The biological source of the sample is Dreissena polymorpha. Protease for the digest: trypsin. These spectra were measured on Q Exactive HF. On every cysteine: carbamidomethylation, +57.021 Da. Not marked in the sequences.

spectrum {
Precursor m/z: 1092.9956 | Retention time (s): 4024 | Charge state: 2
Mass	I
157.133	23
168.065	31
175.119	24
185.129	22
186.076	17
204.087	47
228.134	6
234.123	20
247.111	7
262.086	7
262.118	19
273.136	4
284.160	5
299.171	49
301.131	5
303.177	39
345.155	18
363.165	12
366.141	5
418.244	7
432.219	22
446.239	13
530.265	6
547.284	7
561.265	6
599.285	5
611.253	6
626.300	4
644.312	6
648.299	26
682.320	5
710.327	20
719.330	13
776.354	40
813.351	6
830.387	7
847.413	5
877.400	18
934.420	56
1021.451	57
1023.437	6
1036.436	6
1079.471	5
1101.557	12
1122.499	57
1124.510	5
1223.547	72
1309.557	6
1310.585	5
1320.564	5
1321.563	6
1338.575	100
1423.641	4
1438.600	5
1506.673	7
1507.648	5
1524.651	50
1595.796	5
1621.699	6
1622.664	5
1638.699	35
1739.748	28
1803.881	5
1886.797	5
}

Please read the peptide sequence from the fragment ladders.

Since the precursor at m/z 1092.9956 has charge 2+, its neutral mass is 2183.977 Da.

Starting from water plus a proton (19.018), the y series reads from the C-terminus:
y1 175.119: +156.101 = R
y? 303.177: +128.058 = possibly Q, or A + G
y? 432.219: +129.042 = E
y? 561.265: +129.046 = E
y? 648.299: +87.034 = S
y? 719.330: +71.031 = A
y? 776.354: +57.024 = G
y? 877.400: +101.046 = T
y? 934.420: +57.020 = G
y? 1021.451: +87.031 = S
y? 1122.499: +101.048 = T
y? 1223.547: +101.048 = T
y? 1338.575: +115.028 = D
y? 1524.651: +186.076 = W
y? 1638.699: +114.048 = N
y? 1739.748: +101.049 = T
y? 1886.797: +147.049 = F
Intact peptide (MH+) less the final y ion: 298.19 = residues left unassigned

Start at 1.007 (a proton) and follow the b series from the N-terminus:
b2 185.129: +184.122 = possibly A + L/I
b3 299.171: +114.042 = N
b4 446.239: +147.068 = F
b5 547.284: +101.045 = T
b7 847.413: +300.129 = possibly H + Y, or N + W

Result: {184.122}NFTNWDTTSGTGASEE{128.058}R, incomplete where a mass is shown.

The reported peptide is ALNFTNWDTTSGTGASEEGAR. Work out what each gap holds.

184.122: AL, 184.121 by calculation
128.058: GA, 128.059 by calculation
The peptide's calculated mass is 2183.972 Da.

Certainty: 0.99
Explained peaks:
* 157.133 = a2
* 175.119 = y1
* 185.129 = b2
* 228.134 = int LN
* 234.123 = int NF-CO
* 262.118 = int NF
* 273.136 = int NW-CO
* 299.171 = b3
* 301.131 = int NW
* 303.177 = y3
* 345.155 = int NFT-H2O
* 363.165 = int NFT
* 418.244 = a4
* 432.219 = y4
* 446.239 = b4
* 530.265 = b5-NH3
* 547.284 = b5
* 561.265 = y5
* 648.299 = y6
* 719.330 = y7
* 776.354 = y8
* 830.387 = b7-NH3
* 847.413 = b7
* 877.400 = y9
* 934.420 = y10
* 1021.451 = y11
* 1122.499 = y12
* 1223.547 = y13
* 1320.564 = y14-H2O
* 1321.563 = y14-H2O isotope
* 1338.575 = y14
* 1524.651 = y15
* 1638.699 = y16
* 1739.748 = y17
* 1886.797 = y18